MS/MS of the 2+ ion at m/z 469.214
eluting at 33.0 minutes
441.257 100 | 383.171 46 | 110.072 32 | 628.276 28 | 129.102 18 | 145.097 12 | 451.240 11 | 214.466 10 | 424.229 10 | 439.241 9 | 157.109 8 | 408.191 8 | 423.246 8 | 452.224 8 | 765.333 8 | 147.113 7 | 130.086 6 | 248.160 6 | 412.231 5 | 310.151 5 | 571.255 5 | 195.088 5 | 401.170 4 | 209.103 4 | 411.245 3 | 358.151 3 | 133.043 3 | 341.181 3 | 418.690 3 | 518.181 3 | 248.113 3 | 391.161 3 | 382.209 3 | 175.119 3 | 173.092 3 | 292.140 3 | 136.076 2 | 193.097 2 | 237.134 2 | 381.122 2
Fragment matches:
147.113,y1
248.160,y2
408.191,y3
571.255,y4
628.276,y5
765.333,y6
383.171,y6++
418.690,y7++
173.092,b2
310.151,b3
129.102,y1-H2O
130.086,y1-NH3
391.161,y3-NH3
292.140,b3-H2O
145.097,a2
195.088,internal-HG
209.103,internal-AH
358.151,internal-HGY
381.122,internal-GYC[Carbamidomethyl]
518.181,internal-HGYC[Carbamidomethyl]
110.072,imm(H)
133.043,imm(C(cam))
136.076,imm(Y)
Candidate sequences:
- TAHGYC[Carbamidomethyl]TK - firm, 99%
Backbone bonds with an ion: 7 of 7 | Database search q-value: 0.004 | Termini: one end was not made by the enzyme | Residues whose order the peaks leave open: none

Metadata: Sample details: organism: microbial mat metagenome (Epsilon- and Gammaproteobacteria); material: filamentous microbial biofilm; setting: shallow-water marine gas vent, about 3 m depth; extract: total protein, Laemmli buffer and urea, in-gel trypsin digest; method: label-free nanoLC-MS/MS, C18, Q Exactive HF, data-dependent acquisition. Enzyme: trypsin.